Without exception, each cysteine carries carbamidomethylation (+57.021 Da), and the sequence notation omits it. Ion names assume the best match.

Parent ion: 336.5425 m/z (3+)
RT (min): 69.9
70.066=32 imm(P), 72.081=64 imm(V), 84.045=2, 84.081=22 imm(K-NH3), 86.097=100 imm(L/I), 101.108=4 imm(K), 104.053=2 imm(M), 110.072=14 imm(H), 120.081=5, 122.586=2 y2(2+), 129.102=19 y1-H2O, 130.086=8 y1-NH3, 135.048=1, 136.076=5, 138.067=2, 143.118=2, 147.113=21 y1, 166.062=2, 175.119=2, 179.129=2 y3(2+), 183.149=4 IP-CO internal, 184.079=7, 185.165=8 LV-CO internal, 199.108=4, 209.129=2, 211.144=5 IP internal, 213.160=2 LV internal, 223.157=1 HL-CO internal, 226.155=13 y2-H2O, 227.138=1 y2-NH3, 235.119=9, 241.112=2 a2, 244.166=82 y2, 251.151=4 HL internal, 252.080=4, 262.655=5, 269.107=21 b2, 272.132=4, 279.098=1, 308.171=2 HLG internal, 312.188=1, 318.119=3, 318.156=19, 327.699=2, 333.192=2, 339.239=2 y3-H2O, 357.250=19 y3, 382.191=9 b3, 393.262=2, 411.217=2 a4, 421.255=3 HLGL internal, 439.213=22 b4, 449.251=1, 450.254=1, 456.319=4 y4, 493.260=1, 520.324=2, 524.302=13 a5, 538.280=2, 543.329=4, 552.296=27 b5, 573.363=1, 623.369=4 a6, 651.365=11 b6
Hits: {"MHLGLVIPK": "almost certain"}
Molecular formula: C47H82N12O10S; Mass error: +5.9 ppm; Explained intensity: 85%; Cleavages seen: 7 of 8; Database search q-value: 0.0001; Protein match: Aspartyl/asparaginyl beta-hydroxylase (ASPH, Q12797); Protein positions: 689-697; Measured neutral mass: 1006.606 Da; Order taken from the database: M1-H2

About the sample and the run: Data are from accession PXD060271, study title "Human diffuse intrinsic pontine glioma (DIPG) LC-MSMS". The biological source of the sample is Homo sapiens. Experimental condition: material: cells; extract: anti-Flag immunoprecipitation. The protein sample was treated with trypsin for digestion. How were the spectra acquired? On Q Exactive HF, using HCD.